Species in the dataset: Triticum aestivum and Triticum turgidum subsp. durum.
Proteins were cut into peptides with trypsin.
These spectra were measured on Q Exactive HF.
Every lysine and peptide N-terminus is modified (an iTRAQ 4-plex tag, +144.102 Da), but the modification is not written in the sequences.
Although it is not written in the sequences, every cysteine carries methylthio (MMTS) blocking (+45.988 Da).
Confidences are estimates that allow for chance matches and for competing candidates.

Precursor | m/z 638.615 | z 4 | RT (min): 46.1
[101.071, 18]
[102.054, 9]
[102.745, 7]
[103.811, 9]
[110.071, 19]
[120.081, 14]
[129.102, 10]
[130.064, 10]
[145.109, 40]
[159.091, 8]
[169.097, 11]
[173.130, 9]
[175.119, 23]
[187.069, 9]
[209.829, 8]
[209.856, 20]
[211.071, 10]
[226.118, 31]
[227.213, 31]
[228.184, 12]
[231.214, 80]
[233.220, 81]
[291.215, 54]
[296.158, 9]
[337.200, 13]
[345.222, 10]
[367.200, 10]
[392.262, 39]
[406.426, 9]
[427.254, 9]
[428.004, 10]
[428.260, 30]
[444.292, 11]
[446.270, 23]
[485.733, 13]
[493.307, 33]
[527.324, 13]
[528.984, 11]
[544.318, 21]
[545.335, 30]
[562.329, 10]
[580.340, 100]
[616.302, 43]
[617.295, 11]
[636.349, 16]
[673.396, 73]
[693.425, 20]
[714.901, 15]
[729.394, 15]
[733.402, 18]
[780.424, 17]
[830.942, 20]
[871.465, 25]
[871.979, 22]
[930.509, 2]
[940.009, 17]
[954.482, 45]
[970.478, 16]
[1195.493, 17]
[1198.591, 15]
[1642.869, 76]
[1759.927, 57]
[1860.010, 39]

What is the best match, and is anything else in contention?
TVTVQPAADKEMTVVLSTTK
Match confidence: 99%

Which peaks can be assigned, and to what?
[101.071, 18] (immonium Q)
[102.054, 9] (immonium E)
[102.745, 7] (unassigned)
[103.811, 9] (unassigned)
[110.071, 19] (unassigned)
[120.081, 14] (unassigned)
[129.102, 10] (unassigned)
[130.064, 10] (unassigned)
[145.109, 40] (cleaved tag)
[159.091, 8] (unassigned)
[169.097, 11] (int. PA)
[173.130, 9] (unassigned)
[175.119, 23] (unassigned)
[187.069, 9] (int. AD)
[209.829, 8] (unassigned)
[209.856, 20] (unassigned)
[211.071, 10] (unassigned)
[226.118, 31] (int. QP)
[227.213, 31] (unassigned)
[228.184, 12] (unassigned)
[231.214, 80] (unassigned)
[233.220, 81] (unassigned)
[291.215, 54] (y1)
[296.158, 9] (unassigned)
[337.200, 13] (unassigned)
[345.222, 10] (b2)
[367.200, 10] (unassigned)
[392.262, 39] (y2)
[406.426, 9] (unassigned)
[427.254, 9] (unassigned)
[428.004, 10] (unassigned)
[428.260, 30] (b3-H2O)
[444.292, 11] (unassigned)
[446.270, 23] (b3)
[485.733, 13] (unassigned)
[493.307, 33] (y3)
[527.324, 13] (b4-H2O)
[528.984, 11] (unassigned)
[544.318, 21] (unassigned)
[545.335, 30] (b4)
[562.329, 10] (y9^2)
[580.340, 100] (y4)
[616.302, 43] (unassigned)
[617.295, 11] (unassigned)
[636.349, 16] (unassigned)
[673.396, 73] (b5)
[693.425, 20] (y5)
[714.901, 15] (b11^2)
[729.394, 15] (unassigned)
[733.402, 18] (unassigned)
[780.424, 17] (b12^2)
[830.942, 20] (b13^2)
[871.465, 25] (b14-H2O^2)
[871.979, 22] (b14-NH3^2)
[930.509, 2] (unassigned)
[940.009, 17] (y15^2)
[954.482, 45] (unassigned)
[970.478, 16] (unassigned)
[1195.493, 17] (unassigned)
[1198.591, 15] (unassigned)
[1642.869, 76] (b13-H2O)
[1759.927, 57] (b14)
[1860.010, 39] (unassigned)

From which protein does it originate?
Ribosomal eL28/Mak16 domain-containing protein (TRITD_3Av1G169400, A0A9R0RLS0, Triticum turgidum), residues 56 to 75.